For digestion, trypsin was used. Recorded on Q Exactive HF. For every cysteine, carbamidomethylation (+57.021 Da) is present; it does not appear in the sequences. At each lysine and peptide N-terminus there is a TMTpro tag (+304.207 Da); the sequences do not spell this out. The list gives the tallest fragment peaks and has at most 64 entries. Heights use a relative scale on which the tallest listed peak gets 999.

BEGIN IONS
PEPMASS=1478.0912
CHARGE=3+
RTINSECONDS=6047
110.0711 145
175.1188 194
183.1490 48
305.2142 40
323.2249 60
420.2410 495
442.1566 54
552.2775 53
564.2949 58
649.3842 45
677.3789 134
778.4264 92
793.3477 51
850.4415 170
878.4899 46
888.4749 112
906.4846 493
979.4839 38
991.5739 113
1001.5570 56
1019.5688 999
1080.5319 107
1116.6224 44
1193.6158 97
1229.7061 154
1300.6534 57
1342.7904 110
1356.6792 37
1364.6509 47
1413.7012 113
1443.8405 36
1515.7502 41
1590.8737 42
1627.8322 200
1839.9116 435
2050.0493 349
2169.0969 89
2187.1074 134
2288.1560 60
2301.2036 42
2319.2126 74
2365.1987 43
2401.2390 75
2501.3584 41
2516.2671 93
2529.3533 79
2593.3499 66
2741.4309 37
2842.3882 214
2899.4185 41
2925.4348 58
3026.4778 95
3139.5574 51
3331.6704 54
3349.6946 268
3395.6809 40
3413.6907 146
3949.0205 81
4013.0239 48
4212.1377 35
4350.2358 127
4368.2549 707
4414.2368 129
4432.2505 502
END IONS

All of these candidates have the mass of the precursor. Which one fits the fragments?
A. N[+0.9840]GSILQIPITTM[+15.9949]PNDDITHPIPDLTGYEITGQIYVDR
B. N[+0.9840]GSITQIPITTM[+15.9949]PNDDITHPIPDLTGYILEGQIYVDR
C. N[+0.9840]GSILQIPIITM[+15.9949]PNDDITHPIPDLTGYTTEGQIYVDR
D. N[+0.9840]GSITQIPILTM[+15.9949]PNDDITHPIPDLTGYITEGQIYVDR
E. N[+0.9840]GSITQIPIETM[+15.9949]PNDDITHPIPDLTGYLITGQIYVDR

Candidate D: N[+0.9840]GSITQIPILTM[+15.9949]PNDDITHPIPDLTGYITEGQIYVDR.

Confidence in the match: secure, 99%
Annotation: 1019.5688: b7 | 4432.2505: precursor | 420.2410: b1 | 906.4846: b6 | 1839.9116: y16 | 2050.0493: y18 | 3349.6946: y30-CH4SO | 2842.3882: y25 | 1627.8322: y14 | 175.1188: y1 | 850.4415: y7 | 1229.7061: b9 | 3413.6907: y30 | 110.0711: imm. H | 677.3789: b4 | 2187.1074: y19 | 1413.7012: y12 | 991.5739: a7 | 888.4749: b6-H2O | 1342.7904: b10 | 1080.5319: y9 | 1193.6158: y10 | 3026.4778: y27-CH4SO | 2516.2671: y22 | 778.4264: b5 | 2169.0969: y19-H2O | 3949.0205: y36-CH4SO | 2529.3533: b21-CH4SO | 2401.2390: y21 | 2319.2126: b19-CH4SO | 2593.3499: b21 | 2288.1560: y20 | 2925.4348: y26-CH4SO | 564.2949: b3 | 1001.5570: b7-H2O | 442.1566: PNDD internal | 552.2775: y4 | 3139.5574: y28-CH4SO | 4013.0239: y36 | 1364.6509: y24-NH3²⁺ | 878.4899: a6 | 649.3842: a4 | 1116.6224: b8 | 2365.1987: b19-H2O | 1590.8737: b12 | 3395.6809: y30-H2O | 305.2142: intact tag | 979.4839: y8 | 1356.6792: y11 | 2741.4309: b23-CH4SO | 1443.8405: b11